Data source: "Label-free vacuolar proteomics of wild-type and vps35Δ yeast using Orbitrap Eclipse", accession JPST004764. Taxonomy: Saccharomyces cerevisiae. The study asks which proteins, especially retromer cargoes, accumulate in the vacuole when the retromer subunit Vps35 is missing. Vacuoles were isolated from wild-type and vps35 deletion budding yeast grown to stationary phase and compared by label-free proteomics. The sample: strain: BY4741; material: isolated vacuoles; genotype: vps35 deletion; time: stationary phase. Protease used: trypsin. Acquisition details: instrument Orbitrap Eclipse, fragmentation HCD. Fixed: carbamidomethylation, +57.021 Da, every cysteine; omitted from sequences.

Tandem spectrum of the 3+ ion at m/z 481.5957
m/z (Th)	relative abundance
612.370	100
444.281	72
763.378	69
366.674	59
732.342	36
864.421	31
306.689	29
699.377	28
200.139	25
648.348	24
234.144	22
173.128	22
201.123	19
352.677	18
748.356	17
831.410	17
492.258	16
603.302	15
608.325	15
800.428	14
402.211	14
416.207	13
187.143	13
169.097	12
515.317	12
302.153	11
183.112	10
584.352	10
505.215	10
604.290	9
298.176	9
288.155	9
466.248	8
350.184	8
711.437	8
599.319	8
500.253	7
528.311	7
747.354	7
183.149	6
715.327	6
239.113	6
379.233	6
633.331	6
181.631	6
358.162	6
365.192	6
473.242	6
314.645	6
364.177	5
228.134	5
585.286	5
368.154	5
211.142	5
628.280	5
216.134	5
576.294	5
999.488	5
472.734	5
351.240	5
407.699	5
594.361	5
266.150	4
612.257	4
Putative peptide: NLHTHEVPAPISK
Estimated probability: 99%
Other contenders: none in contention
Modified residues: none
Formula: C64H103N19O19
Monoisotopic mass: 1441.7678 Da
Mass error: -1.7 ppm
Bonds covered: 8 of 12
Order not fixed by the main ion series: N1-L2, T4-H5, P10-I11, S12-K13
Matched peaks: 169.097 int(PA); 173.128 int(IS-CO); 183.112 int(IS-H2O); 183.149 int(PI-CO); 200.139 a2; 201.123 int(IS); 211.142 int(PI); 216.134 y2-H2O; 228.134 b2; 234.144 y2; 239.113 int(HT); 266.150 int(PAP); 298.176 y6-NH3^2; 302.153 b5^2; 306.689 y6^2; 358.162 b6-NH3^2; 365.192 b3; 366.674 b6^2; 368.154 int(THE); 379.233 int(PAPI); 407.699 b7-NH3^2; 416.207 b7^2; 444.281 y4; 500.253 b9^2; 505.215 int(HTHE); 515.317 y5; 585.286 b5-H2O; 594.361 y6-H2O; 599.319 y11-H2O^2; 603.302 b5; 608.325 y11^2; 612.370 y6; 711.437 y7; 732.342 b6; 831.410 b7